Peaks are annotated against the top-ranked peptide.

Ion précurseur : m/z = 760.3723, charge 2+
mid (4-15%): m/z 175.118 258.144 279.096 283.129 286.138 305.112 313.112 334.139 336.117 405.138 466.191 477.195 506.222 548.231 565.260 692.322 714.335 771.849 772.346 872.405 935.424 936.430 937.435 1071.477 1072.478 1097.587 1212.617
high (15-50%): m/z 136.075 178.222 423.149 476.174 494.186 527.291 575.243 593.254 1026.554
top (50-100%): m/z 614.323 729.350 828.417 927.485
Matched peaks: 175.118 [y1+ +R]; 527.291 [y5+]; 614.323 [y6+ +S]; 729.350 [y7+ +D]; 828.417 [y8+ +V]; 927.485 [y9+ +V]; 1026.554 [y10+ +V]; 1097.587 [y11+ +A]; 1212.617 [y12+ +D]; 423.149 [b4+]; 494.186 [b5+ +A]; 593.254 [b6+ +V]; 692.322 [b7+ +V]; 405.138 [b4-H2O+]; 476.174 [b5-H2O+]; 575.243 [b6-H2O+]; 466.191 [a5+]; 565.260 [a6+]; 279.096 [int YD]; 286.138 [int DAV]; 336.117 [int GYD]; 136.075 [imm. Y]
Peptide: SGYDAVVVDSPPTGR
Match confidence: 0.99
Chemical formula: C65H102N18O24
Error: -0.9 ppm
Explained intensity: 82%
Backbone bonds with an ion: 9 of 14
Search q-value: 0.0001
Species: Mycolicibacterium smegmatis
Observed mass: 1518.730 Da

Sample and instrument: Source organism: Mycolicibacterium smegmatis. Sample conditions: material: cells; genotype: ApeB-FLAG; treatment: anhydrotetracycline induction; dose: 10 ng/mL anhydrotetracycline; time: stationary phase (24 h); medium: Middlebrook 7H9 with 0.2% glycerol and 0.05% Tween 80; extract: anti-FLAG immunoprecipitation eluate. Peptides were generated by digestion with trypsin. The spectra come from Orbitrap Fusion Lumos, and fragmentation was by HCD.